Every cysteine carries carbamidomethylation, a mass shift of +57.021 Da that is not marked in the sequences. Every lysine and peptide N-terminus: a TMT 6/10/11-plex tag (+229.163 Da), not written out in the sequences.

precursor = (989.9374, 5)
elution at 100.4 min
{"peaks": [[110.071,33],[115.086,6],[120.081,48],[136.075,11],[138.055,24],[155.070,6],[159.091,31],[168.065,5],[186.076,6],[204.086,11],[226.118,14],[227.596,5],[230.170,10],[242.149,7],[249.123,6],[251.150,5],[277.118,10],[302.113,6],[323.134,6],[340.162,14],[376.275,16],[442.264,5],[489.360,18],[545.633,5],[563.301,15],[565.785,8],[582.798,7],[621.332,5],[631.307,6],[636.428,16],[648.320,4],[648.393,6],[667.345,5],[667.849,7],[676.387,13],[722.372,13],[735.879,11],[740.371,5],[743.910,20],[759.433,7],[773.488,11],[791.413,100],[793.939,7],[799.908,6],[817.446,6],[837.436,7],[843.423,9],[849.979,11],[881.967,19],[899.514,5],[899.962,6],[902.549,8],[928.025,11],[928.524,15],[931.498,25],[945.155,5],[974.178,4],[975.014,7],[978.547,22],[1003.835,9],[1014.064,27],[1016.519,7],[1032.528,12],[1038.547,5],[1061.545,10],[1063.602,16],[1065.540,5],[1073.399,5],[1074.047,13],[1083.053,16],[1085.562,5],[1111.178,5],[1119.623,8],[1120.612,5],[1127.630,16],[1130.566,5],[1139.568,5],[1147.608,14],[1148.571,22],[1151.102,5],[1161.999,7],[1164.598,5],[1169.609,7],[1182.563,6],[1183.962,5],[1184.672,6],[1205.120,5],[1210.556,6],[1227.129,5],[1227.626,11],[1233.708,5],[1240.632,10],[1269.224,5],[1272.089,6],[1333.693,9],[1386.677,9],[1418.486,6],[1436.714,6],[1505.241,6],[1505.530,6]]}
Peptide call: DLQEDKEAVFEVSDTMIAVLQVATGVISTLQIHRENMK
Confidence in the match: 0.90
Other possibilities: none found
Modifications: only the fixed ones
Formula: C208[13C]12H365N52[15N]3O68S2
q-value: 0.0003
From protein: Argininosuccinate lyase (Asl, Q91YI0)
Taxon: Mus musculus
Precursor neutral mass: 4944.651 Da
Stretches of unproven order: D1-V9, V19-L20, I27-M37
Annotation: 120.081 [imm F], 110.071 [imm H], 1014.064 [y16^2], 931.498 [b12^2], 978.547 [y15^2], 1148.571 [b16^2], 743.910 [b9^2], 881.967 [b11^2], 376.275 [y1], 1083.053 [b15^2], 1127.630 [y18^2], 1063.602 [y17^2], 928.524 [y14^2+i], 676.387 [y16^3], 1074.047 [b15-H2O^2], 1032.528 [b14^2], 849.979 [y12^2], 928.025 [y14^2], 230.170 [tag ion], 1240.632 [b18^2], 975.014 [b13^2], 817.446 [b10^2], 1233.708 [y20^2], 1269.224 [y21^2], 1205.120 [b17^2], 1139.568 [b16-H2O^2], 899.514 [y13^2]

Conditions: Species sampled: Mus musculus. The digestion used trypsin. Run on Orbitrap Exploris 240, fragmented with HCD.